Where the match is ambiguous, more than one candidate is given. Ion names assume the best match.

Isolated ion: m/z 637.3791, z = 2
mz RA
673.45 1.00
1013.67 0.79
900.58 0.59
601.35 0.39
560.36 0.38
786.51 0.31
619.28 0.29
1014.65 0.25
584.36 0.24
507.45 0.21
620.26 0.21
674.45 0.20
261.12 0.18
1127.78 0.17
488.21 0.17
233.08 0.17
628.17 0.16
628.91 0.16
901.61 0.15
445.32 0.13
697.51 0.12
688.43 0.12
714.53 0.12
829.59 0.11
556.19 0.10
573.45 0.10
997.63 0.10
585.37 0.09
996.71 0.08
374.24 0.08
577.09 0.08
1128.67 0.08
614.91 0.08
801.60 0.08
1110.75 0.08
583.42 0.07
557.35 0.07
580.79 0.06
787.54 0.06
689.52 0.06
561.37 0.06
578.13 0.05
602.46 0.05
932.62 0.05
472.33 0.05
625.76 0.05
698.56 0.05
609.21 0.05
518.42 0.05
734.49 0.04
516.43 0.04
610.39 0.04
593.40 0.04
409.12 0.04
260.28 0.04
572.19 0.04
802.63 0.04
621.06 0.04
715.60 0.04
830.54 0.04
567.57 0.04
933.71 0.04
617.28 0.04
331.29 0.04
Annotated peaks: 673.45 [y6], 1013.67 [y9], 900.58 [y8], 601.35 [b5], 560.36 [y5], 786.51 [y7], 1014.65 [b9], 584.36 [b5-NH3], 507.45 [y9²⁺], 674.45 [y6 13C], 261.12 [b2], 1127.78 [b10], 488.21 [b4], 233.08 [a2], 901.61 [y8 13C], 445.32 [y4], 697.51 [b6-NH3], 714.53 [b6], 829.59 [b7], 573.45 [a5], 997.63 [b9-NH3], 585.37 [b5-NH3 13C], 996.71 [b9-H2O or y9-NH3], 374.24 [b3], 1128.67 [b10 13C], 801.60 [a7], 1110.75 [b10-NH3], 583.42 [b5-H2O], 787.54 [y7 13C], 561.37 [y5 13C], 602.46 [b5 13C], 698.56 [b6-NH3 13C], 260.28 [y2], 715.60 [b6 13C], 830.54 [b7 13C], 331.29 [y3]
Peptide call: LFLNLIDNAIK
Probability correct: 0.99
PTMs: none; Molecular formula: C60H100N14O16; Precursor mass error: -0.4 ppm; Bond coverage: 9 of 10; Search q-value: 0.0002; Residues whose order the peaks leave open: L1-F2

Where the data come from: Conditions of this sample: run type: fraction series; organism: Methanosaeta and Candidatus Velamenicoccus archaeovorus (enrichment culture); material: cells; medium: methanogenic medium with limonene as carbon source; extract: 10 000 S pellet (10kS cells); fraction: gel slice 01. Enzymatic digestion was performed using trypsin. For these measurements the instrument was LTQ Orbitrap Velos and fragmentation was done by CID. Low-resolution MS/MS; allow 0.5 m/z on fragment masses.